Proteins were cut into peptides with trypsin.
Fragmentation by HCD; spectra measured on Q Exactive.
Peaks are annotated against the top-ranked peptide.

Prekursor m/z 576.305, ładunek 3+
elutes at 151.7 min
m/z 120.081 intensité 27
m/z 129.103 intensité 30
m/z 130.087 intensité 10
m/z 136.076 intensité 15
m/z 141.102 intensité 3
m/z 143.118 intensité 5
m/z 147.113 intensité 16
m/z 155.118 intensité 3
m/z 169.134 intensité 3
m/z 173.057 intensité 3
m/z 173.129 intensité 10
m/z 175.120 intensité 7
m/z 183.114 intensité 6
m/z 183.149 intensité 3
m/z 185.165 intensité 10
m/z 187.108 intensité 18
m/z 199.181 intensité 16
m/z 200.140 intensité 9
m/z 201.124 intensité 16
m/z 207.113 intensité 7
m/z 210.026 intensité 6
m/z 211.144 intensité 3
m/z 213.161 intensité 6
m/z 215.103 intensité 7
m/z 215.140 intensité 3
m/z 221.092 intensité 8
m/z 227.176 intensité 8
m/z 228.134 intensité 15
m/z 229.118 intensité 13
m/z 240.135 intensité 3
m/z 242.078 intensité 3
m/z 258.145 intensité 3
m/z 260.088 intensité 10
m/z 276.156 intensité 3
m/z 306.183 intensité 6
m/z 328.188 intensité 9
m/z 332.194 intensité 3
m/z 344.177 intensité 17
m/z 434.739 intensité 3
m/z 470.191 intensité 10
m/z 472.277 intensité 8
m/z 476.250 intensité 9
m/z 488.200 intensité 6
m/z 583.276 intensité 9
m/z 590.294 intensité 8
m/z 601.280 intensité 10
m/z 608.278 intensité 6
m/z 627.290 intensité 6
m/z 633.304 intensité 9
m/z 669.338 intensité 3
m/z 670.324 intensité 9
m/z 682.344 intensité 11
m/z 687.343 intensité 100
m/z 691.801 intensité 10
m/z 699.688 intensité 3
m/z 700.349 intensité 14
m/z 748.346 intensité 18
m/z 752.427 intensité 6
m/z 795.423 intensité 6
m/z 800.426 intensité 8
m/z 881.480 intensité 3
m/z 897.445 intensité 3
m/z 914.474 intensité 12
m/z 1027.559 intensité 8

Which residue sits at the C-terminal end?
K, that is, lysine.

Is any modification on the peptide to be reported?
No, there is none to report.

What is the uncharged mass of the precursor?
Take the m/z, subtract 1.00728, multiply what remains by 3, and you get 1725.893 Da.

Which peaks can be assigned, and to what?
[(147.11, "y1 +K"), (476.25, "y4 +NNT"), (590.29, "y5 +N"), (687.34, "y6 +P"), (344.18, "y6 2+"), (800.43, "y7 +L"), (914.47, "y8 +N"), (1027.56, "y9 +I"), (173.06, "b2 +DG"), (260.09, "b3 +S"), (488.20, "b5 +ID"), (601.28, "b6 +L"), (700.35, "b7 +V"), (129.10, "y1-H2O"), (130.09, "y1-NH3"), (669.34, "y6-H2O"), (670.32, "y6-NH3"), (897.45, "y8-NH3"), (242.08, "b3-H2O"), (470.19, "b5-H2O"), (583.28, "b6-H2O"), (682.34, "b7-H2O"), (795.42, "b8-H2O"), (173.13, "SI-CO internal"), (183.11, "SI-H2O internal"), (183.15, "LP-CO internal"), (185.17, "LV-CO internal"), (200.14, "IN-CO internal"), (201.12, "SI internal"), (211.14, "LP internal"), (213.16, "LV internal"), (228.13, "IN internal"), (229.12, "ID internal"), (240.14, "GSI-H2O internal"), (258.15, "GSI internal"), (328.19, "DLV internal")]

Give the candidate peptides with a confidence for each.
* DGSIDLVINLPNNNTK (prob. 99%)

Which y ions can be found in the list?
y1, y4, y5, y6, y7, y8 and y9.

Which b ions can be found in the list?
b2, b3, b5, b6 and b7.